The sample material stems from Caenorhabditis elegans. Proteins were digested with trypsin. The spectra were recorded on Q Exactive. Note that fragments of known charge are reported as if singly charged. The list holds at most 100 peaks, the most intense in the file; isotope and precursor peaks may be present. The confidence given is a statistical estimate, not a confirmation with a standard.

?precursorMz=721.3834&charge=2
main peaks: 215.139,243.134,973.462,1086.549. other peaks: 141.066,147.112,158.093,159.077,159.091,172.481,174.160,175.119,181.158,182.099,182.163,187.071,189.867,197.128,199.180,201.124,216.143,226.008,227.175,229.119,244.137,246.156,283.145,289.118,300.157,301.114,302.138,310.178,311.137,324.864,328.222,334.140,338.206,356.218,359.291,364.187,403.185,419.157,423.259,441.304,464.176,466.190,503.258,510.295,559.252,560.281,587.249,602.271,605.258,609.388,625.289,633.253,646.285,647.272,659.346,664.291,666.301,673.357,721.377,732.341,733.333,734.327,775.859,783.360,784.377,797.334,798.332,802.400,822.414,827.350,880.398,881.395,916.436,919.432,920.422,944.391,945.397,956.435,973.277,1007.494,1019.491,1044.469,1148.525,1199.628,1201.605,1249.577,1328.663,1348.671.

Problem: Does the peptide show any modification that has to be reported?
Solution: No modification to report.

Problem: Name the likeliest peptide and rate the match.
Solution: IEIIGNEYSLYK
P(correct): 0.99

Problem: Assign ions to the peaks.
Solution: 147.112 is y1 | 199.180 is internal II-CO | 201.124 is internal SL | 215.139 is a2 | 216.143 is a2 iso1 | 227.175 is internal II | 243.134 is b2 | 244.137 is b2 iso1 | 301.114 is internal GNE | 310.178 is y2 | 328.222 is a3 | 338.206 is b3-H2O | 356.218 is b3 | 364.187 is internal YSL | 423.259 is y3 | 464.176 is internal GNEY | 510.295 is y4 | 673.357 is y5 | 721.377 is p 2+ | 784.377 is y6-H2O | 802.400 is y6 | 916.436 is y7 | 956.435 is y8-NH3 | 973.462 is y8 | 1019.491 is b9 | 1086.549 is y9 | 1199.628 is y10 | 1328.663 is y11

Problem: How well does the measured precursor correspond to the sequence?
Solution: The mass error is +1.5 ppm, as the calculated m/z is 721.3823.

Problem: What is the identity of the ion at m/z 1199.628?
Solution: That peak, m/z 1199.628, is y10: the last 10 residues (IIGNEYSLYK), charge 1+.

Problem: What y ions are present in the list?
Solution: y1, y2, y3, y4, y5, y6, y7, y8, y9, y10 and y11.